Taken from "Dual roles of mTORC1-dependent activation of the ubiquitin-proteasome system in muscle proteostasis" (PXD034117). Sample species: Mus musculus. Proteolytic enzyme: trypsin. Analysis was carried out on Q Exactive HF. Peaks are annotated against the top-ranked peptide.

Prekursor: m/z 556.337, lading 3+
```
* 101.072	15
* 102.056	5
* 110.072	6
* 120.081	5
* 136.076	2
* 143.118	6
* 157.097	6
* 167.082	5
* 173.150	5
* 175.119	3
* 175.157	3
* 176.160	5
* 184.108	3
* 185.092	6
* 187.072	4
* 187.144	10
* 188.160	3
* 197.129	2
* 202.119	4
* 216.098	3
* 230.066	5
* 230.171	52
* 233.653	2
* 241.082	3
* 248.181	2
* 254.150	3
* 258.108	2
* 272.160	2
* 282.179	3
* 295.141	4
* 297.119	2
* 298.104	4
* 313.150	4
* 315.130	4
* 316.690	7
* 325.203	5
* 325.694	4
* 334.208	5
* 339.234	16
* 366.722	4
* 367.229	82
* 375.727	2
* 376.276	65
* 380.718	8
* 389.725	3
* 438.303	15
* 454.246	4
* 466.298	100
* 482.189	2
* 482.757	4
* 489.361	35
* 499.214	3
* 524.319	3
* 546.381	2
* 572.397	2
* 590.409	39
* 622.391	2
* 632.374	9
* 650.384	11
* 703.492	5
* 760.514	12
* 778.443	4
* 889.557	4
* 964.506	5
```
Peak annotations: 376.276: y1 +K(tmt); 489.361: y2 +L; 590.409: y3 +T; 703.492: y4 +L; 760.514: y5 +G; 889.557: y6 +E; 367.229: b1 +(tmt)-H; 466.298: b2 +V; 233.653: b2^2; 282.179: b3^2 +P; 650.384: b4 +S; 325.694: b4^2; 778.443: b5 +Q; 389.725: b5^2; 454.246: b6^2 +E; 964.506: b7 +G; 482.757: b7^2; 572.397: y3-18; 632.374: b4-18; 316.690: b4-18^2; 380.718: b5-18^2; 339.234: a1; 438.303: a2; 622.391: a4; 157.097: internal PS-28; 167.082: internal PS-18; 185.092: internal PS; 187.072: internal EG; 197.129: internal VP; 216.098: internal SQ; 254.150: internal GLT-18; 258.108: internal QE; 272.160: internal GLT; 295.141: internal PSQ-18; 297.119: internal QEG-18; 313.150: internal PSQ; 315.130: internal QEG; 499.214: internal PSQEG; 101.072: Q immonium; 102.056: E immonium; 110.072: H immonium; 230.171: intact tag
Putative IDs:
#1 (tmt)-HVPSQEGLTLK(tmt), high, 99%
Modifications: a TMT 6/10/11-plex tag on the N-terminus and a TMT 6/10/11-plex tag on K11 | Chemical formula: C69[13C]8H129N17[15N]2O21 | Matched intensity: 87% | From protein: Obscurin (Obscn, A2AAJ9) | Organism: Mus musculus | Measured neutral mass: 1665.989 Da